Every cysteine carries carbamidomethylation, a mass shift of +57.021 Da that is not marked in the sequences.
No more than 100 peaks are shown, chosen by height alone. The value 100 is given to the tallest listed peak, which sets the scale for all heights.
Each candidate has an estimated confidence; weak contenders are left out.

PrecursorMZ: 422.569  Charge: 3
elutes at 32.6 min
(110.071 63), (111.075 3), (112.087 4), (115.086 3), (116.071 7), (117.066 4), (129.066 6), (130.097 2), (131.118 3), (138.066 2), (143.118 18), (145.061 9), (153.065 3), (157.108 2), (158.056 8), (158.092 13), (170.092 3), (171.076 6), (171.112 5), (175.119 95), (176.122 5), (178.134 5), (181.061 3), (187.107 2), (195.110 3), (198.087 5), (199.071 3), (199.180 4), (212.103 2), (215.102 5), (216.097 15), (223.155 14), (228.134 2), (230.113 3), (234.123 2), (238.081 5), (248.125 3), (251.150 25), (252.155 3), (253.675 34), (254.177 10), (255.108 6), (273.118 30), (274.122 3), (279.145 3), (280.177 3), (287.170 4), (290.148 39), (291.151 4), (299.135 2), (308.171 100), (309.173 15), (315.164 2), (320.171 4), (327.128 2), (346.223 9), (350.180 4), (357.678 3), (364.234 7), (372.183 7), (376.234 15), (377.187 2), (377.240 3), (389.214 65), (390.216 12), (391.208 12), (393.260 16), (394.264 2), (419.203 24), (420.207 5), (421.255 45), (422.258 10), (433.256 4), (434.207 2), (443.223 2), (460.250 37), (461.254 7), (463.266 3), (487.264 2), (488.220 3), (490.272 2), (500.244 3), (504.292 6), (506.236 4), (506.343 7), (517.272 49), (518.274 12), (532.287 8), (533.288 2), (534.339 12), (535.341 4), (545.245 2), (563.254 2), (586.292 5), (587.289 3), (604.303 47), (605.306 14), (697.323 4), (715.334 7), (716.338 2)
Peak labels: y1 +R 175.119, y2 +D 290.148, y3 +V 389.214, y3^2+ 195.110, y4 +A 460.250, y5 +G 517.272, y6 +S 604.303, b2 +GL 171.112, b3 +H 308.171, b5 +LL 534.339, y1-H2O 157.108, y1-NH3 158.092, y2-NH3 273.118, y3-NH3 372.183, y4-NH3 443.223, y5-NH3 500.244, y6-H2O 586.292, y7-NH3 715.334, y7-H2O^2+ 357.678, a2 143.118, a3 280.177, a5 506.343, SG-CO internal 117.066, GA internal 129.066, SG internal 145.061, VD-CO internal 187.107, QS-H2O internal 198.087, VD internal 215.102, QS internal 216.097, LH-CO internal 223.155, GAV internal 228.134, LH internal 251.150, SGAV internal 315.164, LHL internal 364.234, immonium H 110.071, immonium R-NH3 112.087, immonium H iso1 111.075, y1 iso1 176.122, LH internal iso1 252.155, y2-NH3 iso1 274.122, y2 iso1 291.151, b3 iso1 309.173, y3 iso1 390.216, y4 iso1 461.254, y5 iso1 518.274, b5 iso1 535.341, y6 iso1 605.306, y7-NH3 iso1 716.338
Ranked matches:
* GLHLLQSGAVDR, probability 99%
Modifications: none | Molecular formula: C54H92N18O17 | Calculated mass: 1264.6888 Da | Explained intensity: 71% | Cleavages seen: 9 of 11

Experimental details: Sample details: run type: standard. Fragmentation: HCD. Sample: chemically synthesised peptides.